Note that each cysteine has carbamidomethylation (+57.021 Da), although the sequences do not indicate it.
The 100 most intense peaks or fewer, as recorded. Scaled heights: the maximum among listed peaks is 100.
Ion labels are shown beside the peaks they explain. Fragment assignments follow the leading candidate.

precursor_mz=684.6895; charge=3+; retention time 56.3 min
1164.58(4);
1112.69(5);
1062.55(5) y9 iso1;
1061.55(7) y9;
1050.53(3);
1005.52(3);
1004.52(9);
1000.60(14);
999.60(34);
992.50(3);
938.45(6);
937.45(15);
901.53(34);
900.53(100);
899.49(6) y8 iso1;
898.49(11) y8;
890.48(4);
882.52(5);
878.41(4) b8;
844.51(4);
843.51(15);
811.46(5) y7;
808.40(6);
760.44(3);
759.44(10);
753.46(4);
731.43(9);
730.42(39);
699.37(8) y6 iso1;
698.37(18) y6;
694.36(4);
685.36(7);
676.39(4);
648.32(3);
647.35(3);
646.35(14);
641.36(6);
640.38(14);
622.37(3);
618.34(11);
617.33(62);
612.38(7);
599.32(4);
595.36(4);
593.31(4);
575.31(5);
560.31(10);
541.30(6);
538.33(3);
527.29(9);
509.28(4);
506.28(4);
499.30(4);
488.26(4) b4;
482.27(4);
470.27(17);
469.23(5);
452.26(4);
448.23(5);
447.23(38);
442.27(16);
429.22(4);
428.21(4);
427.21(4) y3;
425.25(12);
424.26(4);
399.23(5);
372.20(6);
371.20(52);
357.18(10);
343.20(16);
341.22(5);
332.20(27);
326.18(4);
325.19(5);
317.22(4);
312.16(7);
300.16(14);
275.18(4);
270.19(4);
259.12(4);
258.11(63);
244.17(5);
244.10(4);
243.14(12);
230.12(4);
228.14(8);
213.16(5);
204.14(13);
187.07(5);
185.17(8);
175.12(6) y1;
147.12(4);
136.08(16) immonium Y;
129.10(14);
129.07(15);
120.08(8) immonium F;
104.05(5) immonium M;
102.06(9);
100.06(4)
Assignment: MDKIGADFLYSLGTLHDR
Estimated probability: 90%
Modifications: none; Monoisotopic mass: 2051.0146 Da; Mass error: +15.6 ppm; Organism: Brochothrix thermosphacta; Measured neutral mass: 2051.047 Da; Order not shown by the fragments: M1-I4, G5-F8, G13-L15, H16-D17

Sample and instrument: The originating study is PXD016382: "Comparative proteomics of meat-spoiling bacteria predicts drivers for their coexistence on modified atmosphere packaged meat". Sample details: material: bacterial cells; medium: meat simulation medium; time: exponential growth phase. Digestion protease: trypsin. Instrument used: Q Exactive HF-X. Fragmentation used: HCD.